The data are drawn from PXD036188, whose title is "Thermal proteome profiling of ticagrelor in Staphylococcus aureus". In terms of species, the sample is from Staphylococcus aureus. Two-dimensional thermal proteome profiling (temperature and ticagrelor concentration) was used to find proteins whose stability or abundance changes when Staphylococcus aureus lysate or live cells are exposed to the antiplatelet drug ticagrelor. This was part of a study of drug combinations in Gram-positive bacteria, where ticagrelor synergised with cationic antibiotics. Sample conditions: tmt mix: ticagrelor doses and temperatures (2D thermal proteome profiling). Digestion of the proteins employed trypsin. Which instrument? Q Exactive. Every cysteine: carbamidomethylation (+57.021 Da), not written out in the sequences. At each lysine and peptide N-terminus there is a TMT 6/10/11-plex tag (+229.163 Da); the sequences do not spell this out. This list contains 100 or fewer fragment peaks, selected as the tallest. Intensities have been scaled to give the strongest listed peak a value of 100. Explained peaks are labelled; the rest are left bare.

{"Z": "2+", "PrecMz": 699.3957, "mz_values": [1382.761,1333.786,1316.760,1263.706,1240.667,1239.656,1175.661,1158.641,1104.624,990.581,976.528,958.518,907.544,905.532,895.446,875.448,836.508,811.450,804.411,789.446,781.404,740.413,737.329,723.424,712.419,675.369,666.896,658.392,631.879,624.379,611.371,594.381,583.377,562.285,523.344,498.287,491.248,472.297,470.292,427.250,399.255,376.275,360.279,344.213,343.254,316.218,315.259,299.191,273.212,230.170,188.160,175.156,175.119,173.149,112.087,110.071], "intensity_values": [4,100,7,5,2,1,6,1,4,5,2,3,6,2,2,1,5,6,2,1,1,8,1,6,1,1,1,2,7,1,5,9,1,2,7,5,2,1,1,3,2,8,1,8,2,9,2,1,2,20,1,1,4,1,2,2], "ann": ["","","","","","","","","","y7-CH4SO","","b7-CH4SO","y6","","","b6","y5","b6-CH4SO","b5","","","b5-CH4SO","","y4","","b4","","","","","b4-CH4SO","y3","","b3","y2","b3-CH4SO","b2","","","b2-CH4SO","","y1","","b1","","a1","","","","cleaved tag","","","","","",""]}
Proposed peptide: NM(+15.99)ALEAFK (confidence 0.99)
Modified residues: oxidation on M2; Molecular formula: C57[13C]8H106N12[15N]2O17S; Monoisotopic mass: 1396.7790 Da; Cleavages seen: 7 of 7; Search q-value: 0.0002; Protein's organism: Staphylococcus aureus; Precursor neutral mass: 1396.777 Da